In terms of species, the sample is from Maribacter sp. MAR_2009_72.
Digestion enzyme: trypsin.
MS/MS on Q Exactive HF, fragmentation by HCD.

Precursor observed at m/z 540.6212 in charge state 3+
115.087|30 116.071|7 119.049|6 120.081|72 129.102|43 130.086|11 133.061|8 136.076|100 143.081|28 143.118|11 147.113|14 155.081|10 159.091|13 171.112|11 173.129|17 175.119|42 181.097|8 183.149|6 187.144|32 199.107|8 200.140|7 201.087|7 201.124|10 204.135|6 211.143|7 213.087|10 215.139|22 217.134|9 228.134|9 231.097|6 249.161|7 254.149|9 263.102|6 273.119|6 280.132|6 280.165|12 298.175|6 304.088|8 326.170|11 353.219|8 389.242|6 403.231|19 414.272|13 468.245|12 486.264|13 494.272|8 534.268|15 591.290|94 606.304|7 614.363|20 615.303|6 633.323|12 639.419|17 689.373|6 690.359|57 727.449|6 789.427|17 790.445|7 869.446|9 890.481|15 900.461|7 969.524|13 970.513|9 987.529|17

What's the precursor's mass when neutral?
1618.842 Da, calculated as (m/z − 1.00728) × 3.

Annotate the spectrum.
y1 +R 175.119, y3 +ID 403.231, y4 +M 534.268, y5 +G 591.290, y6 +V 690.359, y7 +V 789.427, y8 +T 890.481, y9 +P 987.529, y9^2+ 494.272, b2 +AA 143.081, b6 633.323, y2-NH3 273.119, y9-H2O 969.524, y9-NH3 970.513, b5-H2O 468.245, a2 115.087, int PT-CO 171.112, int TV-CO 173.129, int PT-H2O 181.097, int TL-CO 187.144, int PT 199.107, int AE 201.087, int TV 201.124, int ET-H2O 213.087, int TL 215.139, int ET 231.097, int PTV-H2O 280.165, int PTV 298.175, imm F 120.081

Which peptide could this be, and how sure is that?
AAETLFPTVVGMIDR, probability 99%

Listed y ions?
y1, y3, y4, y5, y6, y7, y8 and y9.

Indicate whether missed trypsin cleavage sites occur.
No missed cleavages.

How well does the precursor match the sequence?
Calculation gives m/z 540.6202, hence an error of +1.8 ppm.

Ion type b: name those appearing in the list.
b2 and b6.